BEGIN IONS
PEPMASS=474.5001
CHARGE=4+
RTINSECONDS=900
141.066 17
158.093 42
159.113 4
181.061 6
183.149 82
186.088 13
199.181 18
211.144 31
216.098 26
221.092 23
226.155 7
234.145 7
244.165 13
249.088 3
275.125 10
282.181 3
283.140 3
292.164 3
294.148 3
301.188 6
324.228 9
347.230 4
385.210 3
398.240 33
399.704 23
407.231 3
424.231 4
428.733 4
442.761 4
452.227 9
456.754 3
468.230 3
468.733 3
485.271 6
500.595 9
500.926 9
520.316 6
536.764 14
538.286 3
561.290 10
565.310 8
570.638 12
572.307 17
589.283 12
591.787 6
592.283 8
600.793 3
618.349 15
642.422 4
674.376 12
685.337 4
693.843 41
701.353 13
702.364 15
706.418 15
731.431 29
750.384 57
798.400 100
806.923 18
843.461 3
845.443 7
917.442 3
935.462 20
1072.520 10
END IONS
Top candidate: NAPIISVQHHPESSPGPK
Est. probability: 0.99
Modifications: none
Chemical formula: C83H131N25O26
Error: +0.8 ppm
Share of listed intensity explained: 70%
Bonds covered: 14 of 17
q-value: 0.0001
Protein: Carbamoyl phosphate synthase small chain (carA, O25835)
Assignments:
158.093 a2
183.149 internal-PI-CO
186.088 b2
211.144 internal-PI
226.155 y2-H2O
244.165 y2
275.125 internal-HH
282.181 internal-API
283.140 b3
301.188 y3
324.228 internal-PII
398.240 y4
399.704 y8 2+
452.227 internal-SVQH
468.230 y9 2+
468.733 y9 2+ isotope
485.271 y5
500.595 y14 3+
500.926 y14 3+ isotope
536.764 y10 2+
538.286 y15 3+
570.638 y16 3+
572.307 y6
591.787 y11-H2O 2+
592.283 y11-NH3 2+
600.793 y11 2+
685.337 y13-NH3 2+
693.843 y13 2+
701.353 y7
750.384 y14 2+
798.400 y8
806.923 y15 2+
917.442 y9-H2O
935.462 y9
1072.520 y10

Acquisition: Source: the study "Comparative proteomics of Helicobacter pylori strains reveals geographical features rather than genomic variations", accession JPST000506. Sample details: organism: Helicobacter pylori. For digestion, trypsin was used.